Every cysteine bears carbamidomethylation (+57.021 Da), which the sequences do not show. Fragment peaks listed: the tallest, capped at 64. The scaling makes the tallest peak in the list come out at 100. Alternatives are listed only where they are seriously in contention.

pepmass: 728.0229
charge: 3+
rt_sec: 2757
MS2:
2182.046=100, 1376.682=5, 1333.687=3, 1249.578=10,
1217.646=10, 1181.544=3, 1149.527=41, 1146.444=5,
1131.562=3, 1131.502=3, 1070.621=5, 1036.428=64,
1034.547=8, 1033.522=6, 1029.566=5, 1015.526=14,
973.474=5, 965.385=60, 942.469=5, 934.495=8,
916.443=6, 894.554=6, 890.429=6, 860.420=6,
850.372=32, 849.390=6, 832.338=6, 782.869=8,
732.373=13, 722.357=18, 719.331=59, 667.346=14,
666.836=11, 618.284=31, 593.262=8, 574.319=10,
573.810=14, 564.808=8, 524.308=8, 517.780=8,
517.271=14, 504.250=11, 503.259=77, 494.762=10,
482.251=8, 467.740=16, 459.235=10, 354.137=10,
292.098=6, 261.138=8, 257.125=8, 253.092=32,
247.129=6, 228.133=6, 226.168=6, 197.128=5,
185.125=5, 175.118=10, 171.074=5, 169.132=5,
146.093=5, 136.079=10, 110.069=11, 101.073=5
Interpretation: DHTKPVQQVLADMTN(+0.98)GGVDR
Confidence: very high, 99%
Also possible: none
Theoretical neutral mass: 2181.0484 Da
Precursor mass error: -0.7 ppm
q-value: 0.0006
Residues whose order the peaks leave open: D1-H2, K4-Q8, G16-D19
Peak identities: 175.118 = y(1) | 503.259 = y(5) | 618.284 = y(6) | 719.331 = y(7) | 850.372 = y(8) | 965.385 = y(9) | 1036.428 = y(10) | 1149.527 = y(11) | 253.092 = b(2) | 354.137 = b(3) | 467.740 = b(8)^2+ | 1033.522 = b(9) | 517.271 = b(9)^2+ | 573.810 = b(10)^2+ | 1217.646 = b(11) | 666.836 = b(12)^2+ | 732.373 = b(13)^2+ | 1131.502 = y(11)-H2O | 459.235 = b(8)-NH3^2+ | 1015.526 = b(9)-H2O | 564.808 = b(10)-H2O^2+ | 860.420 = b(16)-NH3^2+ | 722.357 = prec-NH3^3+ | 2182.046 = prec | 169.132 = int PV-CO | 197.128 = int PV | 228.133 = int VQ | 257.125 = int QQ | 110.069 = imm H

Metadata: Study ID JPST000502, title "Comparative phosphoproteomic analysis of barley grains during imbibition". Recorded for this sample: organism: Hordeum vulgare; strain: Golden Promise; material: embryo; extract: phosphopeptide enrichment (HAMMOC, titania). Proteins were digested with trypsin. Spectrometer: TripleTOF 5600.